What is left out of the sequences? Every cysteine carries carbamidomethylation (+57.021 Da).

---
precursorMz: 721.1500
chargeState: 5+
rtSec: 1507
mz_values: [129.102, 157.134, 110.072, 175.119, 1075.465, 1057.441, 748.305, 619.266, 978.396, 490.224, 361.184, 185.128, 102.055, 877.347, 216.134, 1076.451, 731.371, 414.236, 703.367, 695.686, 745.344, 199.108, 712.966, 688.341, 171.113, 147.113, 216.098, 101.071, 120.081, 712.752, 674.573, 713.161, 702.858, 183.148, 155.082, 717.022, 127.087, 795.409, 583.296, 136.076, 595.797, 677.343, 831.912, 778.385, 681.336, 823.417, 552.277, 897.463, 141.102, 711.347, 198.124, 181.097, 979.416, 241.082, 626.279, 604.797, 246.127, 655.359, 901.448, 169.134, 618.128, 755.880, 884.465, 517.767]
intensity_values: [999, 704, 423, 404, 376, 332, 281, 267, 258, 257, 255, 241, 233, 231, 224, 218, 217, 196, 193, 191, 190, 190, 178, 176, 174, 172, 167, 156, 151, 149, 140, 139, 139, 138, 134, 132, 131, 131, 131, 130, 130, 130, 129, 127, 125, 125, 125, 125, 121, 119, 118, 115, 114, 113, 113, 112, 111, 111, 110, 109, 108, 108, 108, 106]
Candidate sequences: {"ALPTSKPEGSLHSSPVGPSSSKGSGPPPTEEEEGER": "fairly high"}
Modified residues: none
Share of listed intensity explained: 41%
Cleavages seen: 11 of 35
From protein: Zinc finger CCCH domain-containing protein 4 (ZC3H4, Q9UPT8)
Organism: Homo sapiens
Measured neutral mass: 3600.714 Da
Order taken from the database: A1-L2, P3-G17, P18-G25, G34-E35
Peak identities:
102.055: immonium E
110.072: immonium H
157.134: a2
175.119: y1
181.097: y3²⁺
185.128: b2
361.184: y3
414.236: internal-PTSK
490.224: y4
619.266: y5
626.279: y11-H2O²⁺
688.341: b14-NH3²⁺
748.305: y6
778.385: b25³⁺
823.417: b17²⁺
877.347: y7
978.396: y8
1057.441: y9-H2O
1075.465: y9

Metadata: This sample is of Homo sapiens origin. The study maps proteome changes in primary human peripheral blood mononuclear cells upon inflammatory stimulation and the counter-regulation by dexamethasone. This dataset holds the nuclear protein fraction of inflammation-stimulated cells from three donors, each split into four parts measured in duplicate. Sample conditions: material: peripheral blood mononuclear cells; treatment: inflammatory stimulation; extract: nuclear proteins; method: Q Exactive LC-MS/MS. The protease used was trypsin. Fragmentation was carried out by HCD.